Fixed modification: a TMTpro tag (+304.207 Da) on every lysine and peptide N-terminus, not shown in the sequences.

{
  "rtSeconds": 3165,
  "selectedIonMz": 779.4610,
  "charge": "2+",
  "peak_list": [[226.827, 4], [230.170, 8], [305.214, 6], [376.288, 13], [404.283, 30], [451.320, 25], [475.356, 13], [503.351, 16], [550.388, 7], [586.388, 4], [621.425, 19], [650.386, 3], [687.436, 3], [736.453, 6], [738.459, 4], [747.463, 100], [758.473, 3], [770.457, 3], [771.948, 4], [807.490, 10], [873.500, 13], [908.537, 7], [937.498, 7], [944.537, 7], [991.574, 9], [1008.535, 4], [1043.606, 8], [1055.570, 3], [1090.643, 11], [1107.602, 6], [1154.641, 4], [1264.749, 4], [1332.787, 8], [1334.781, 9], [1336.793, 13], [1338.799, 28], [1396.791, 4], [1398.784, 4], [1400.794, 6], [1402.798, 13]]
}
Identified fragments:
305.214: intact tag
376.288: a1
404.283: b1
451.320: y1
475.356: a2
503.351: b2
550.388: y2
586.388: b3-CH4SO
621.425: y3
650.386: b3
687.436: b4-CH4SO
736.453: y4
747.463: precursor-CH4SO++
758.473: b5-CH4SO
770.457: precursor-H2O++
807.490: y5
873.500: b6-CH4SO
908.537: y6
937.498: b6
944.537: b7-CH4SO
991.574: y7-CH4SO
1008.535: b7
1043.606: b8-CH4SO
1055.570: y7
1090.643: y8-CH4SO
1107.602: b8
1154.641: y8
Top hit: VVM(ox)TADAVK (confident)
Intensity explained: 76%
Cleavages seen: 8 of 8
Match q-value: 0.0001
Observed mass: 1556.907 Da

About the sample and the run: The digesting enzyme was trypsin. Note that the instrument was Orbitrap Fusion Lumos.